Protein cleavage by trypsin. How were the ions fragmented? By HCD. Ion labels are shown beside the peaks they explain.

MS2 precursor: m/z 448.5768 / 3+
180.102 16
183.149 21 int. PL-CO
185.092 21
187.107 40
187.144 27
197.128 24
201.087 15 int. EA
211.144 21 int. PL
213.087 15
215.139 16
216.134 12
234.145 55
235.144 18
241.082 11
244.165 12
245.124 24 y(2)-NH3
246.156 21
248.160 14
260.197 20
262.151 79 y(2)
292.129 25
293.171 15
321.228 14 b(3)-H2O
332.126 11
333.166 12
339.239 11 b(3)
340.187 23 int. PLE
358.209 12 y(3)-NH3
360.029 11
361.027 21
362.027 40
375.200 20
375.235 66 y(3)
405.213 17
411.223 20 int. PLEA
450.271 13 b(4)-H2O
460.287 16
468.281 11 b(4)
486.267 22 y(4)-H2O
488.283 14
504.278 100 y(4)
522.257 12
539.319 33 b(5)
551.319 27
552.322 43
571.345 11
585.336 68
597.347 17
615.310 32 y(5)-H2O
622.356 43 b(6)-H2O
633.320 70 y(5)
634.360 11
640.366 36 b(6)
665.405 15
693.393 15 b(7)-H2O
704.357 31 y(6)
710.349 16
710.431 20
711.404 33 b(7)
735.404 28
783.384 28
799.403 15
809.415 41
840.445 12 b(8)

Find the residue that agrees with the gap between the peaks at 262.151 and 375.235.
The observed gap, 113.084, agrees with the residue mass of leucine or isoleucine (L/I), 113.084.

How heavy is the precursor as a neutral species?
It comes to 1342.709 Da, via (m/z − 1.00728) × 3.

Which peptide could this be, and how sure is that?
KPLEATAEEISR (prob. 99%)

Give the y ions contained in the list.
y2, y3, y4, y5 and y6.

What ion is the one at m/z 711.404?
The identity of the m/z 711.404 peak is b(7): the first 7 residues (KPLEATA), charge 1+.